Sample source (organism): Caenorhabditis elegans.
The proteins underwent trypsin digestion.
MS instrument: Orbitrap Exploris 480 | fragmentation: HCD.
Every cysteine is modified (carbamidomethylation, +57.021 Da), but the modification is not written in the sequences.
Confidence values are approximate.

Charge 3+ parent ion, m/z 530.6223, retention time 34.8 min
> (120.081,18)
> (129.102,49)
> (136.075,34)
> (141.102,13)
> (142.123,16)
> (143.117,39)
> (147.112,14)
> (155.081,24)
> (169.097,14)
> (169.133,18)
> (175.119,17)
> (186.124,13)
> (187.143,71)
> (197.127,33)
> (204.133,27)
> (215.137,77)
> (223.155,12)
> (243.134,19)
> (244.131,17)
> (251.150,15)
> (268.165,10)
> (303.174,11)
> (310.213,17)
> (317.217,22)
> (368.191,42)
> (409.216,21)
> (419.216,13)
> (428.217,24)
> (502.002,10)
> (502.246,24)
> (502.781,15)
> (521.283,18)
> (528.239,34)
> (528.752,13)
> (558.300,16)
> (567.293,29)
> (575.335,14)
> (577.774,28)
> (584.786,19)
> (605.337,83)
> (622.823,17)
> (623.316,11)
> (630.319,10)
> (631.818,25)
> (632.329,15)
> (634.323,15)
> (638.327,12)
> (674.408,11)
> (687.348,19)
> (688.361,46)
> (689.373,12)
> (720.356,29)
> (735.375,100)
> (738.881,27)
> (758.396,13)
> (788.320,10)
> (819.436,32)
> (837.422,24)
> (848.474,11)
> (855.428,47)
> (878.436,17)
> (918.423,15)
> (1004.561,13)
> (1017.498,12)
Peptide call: LTLEEGKVDPVAYR (secure, 99%)
Elemental formula: C71H116N18O23; Monoisotopic mass: 1588.8461 Da; Error: -0.6 ppm; Matched intensity: 43%; Backbone bonds with an ion: 10 of 13; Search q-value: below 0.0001; Neutral mass: 1588.845 Da; Order taken from the database: G6-K7, P10-V11, A12-Y13
Marked peaks:
* 175.119 = y1 +R
* 409.216 = y3 +AY
* 605.337 = y5 +PV
* 303.174 = y5^2
* 720.356 = y6 +D
* 819.436 = y7 +V
* 1004.561 = y9 +GK
* 502.781 = y9^2
* 567.293 = y10^2 +E
* 631.818 = y11^2 +E
* 688.361 = y12^2 +L
* 738.881 = y13^2 +T
* 215.137 = b2 +LT
* 558.300 = y10-H2O^2
* 622.823 = y11-H2O^2
* 623.316 = y11-NH3^2
* 197.127 = b2-H2O
* 310.213 = b3-H2O
* 187.143 = a2
* 186.124 = internal GK
* 243.134 = internal LE
* 268.165 = internal PVA
* 136.075 = immonium Y